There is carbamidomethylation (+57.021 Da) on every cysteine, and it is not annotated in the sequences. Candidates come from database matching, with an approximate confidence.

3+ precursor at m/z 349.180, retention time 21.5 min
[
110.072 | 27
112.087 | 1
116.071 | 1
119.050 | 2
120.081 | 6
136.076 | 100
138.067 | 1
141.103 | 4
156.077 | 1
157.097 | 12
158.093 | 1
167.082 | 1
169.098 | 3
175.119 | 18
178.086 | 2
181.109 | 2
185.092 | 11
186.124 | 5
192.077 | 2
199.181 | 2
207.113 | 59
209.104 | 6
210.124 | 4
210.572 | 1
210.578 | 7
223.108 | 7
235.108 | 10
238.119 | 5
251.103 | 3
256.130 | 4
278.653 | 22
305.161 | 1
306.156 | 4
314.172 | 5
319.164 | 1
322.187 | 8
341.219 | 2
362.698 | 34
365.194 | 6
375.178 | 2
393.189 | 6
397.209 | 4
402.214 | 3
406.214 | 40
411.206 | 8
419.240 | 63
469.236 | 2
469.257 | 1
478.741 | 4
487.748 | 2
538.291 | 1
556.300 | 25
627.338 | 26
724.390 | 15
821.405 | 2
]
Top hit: AYSPAHPFR
Probability: 99%
Also possible: none
PTMs: none; Molecular formula: C49H68N14O12; Matched intensity: 92%; Protein: E3 ubiquitin-protein ligase ZNRF3 (ZNRF3, Q9ULT6); Protein positions: 439-447; Taxon: Homo sapiens; Stretches of unproven order: none
Annotated peaks: {"110.072": "Imm-H", "112.087": "Imm-R-NH3", "120.081": "Imm-F", "136.076": "Imm-Y", "141.103": "int PA-CO", "157.097": "int SP-CO", "158.093": "y1-NH3", "167.082": "int SP-H2O", "169.098": "int PA", "175.119": "y1", "181.109": "int AH-CO", "185.092": "int SP", "207.113": "a2", "209.104": "int AH", "210.124": "y3++", "223.108": "int YS-CO", "235.108": "b2", "238.119": "int SPA-H2O", "251.103": "int YS", "256.130": "int SPA", "278.653": "y4++", "305.161": "y2-NH3", "306.156": "int PAH", "314.172": "y5++", "322.187": "y2", "362.698": "y6++", "393.189": "int SPAH", "397.209": "y7-H2O++", "402.214": "y3-NH3", "406.214": "y7++", "419.240": "y3", "478.741": "y8-H2O++", "487.748": "y8++", "538.291": "y4-H2O", "556.300": "y4", "627.338": "y5", "724.390": "y6"}

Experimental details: Sample from Homo sapiens. Conditions of this sample: strain: U2OS; material: cells; method: Q Exactive HF; fraction: F4. Proteins were digested with trypsin. Fragmentation used: HCD.